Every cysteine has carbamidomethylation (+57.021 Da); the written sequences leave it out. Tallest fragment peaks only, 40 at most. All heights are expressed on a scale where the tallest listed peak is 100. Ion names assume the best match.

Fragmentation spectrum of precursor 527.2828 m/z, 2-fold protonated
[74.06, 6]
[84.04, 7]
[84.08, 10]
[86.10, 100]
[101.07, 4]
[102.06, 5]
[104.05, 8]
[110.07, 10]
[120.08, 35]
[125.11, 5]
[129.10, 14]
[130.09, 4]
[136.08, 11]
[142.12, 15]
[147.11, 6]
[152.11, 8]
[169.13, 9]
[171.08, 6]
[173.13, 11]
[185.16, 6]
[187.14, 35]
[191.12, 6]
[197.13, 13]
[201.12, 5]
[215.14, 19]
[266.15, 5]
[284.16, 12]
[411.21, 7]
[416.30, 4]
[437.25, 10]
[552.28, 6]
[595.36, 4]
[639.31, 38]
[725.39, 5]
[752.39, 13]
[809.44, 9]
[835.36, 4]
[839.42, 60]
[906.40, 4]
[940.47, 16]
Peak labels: 437.25 is y3; 552.28 is y4; 639.31 is y5; 752.39 is y6; 839.42 is y7; 940.47 is y8; 215.14 is b2; 411.21 is y7-H2O²⁺; 197.13 is b2-H2O; 284.16 is b3-H2O; 187.14 is a2; 173.13 is SL-CO internal; 201.12 is SL internal; 74.06 is Imm-T; 86.10 is Imm-L/I; 136.08 is Imm-Y
Top hit: LTSLSDRYV (prob. 99%)
Mods: none
Molecular formula: C46H76N12O16
Monoisotopic mass: 1052.5502 Da
Error: +0.8 ppm
Cleavages seen: 6 of 8
Specificity: one end was not made by the enzyme

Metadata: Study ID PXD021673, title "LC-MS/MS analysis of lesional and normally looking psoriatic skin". Sample organism: Homo sapiens. Recorded for this sample: material: healthy skin; clinical group: healthy volunteer. The peptides result from digestion with trypsin. The peptide ions were fragmented by HCD; the mass spectrometer was Q Exactive.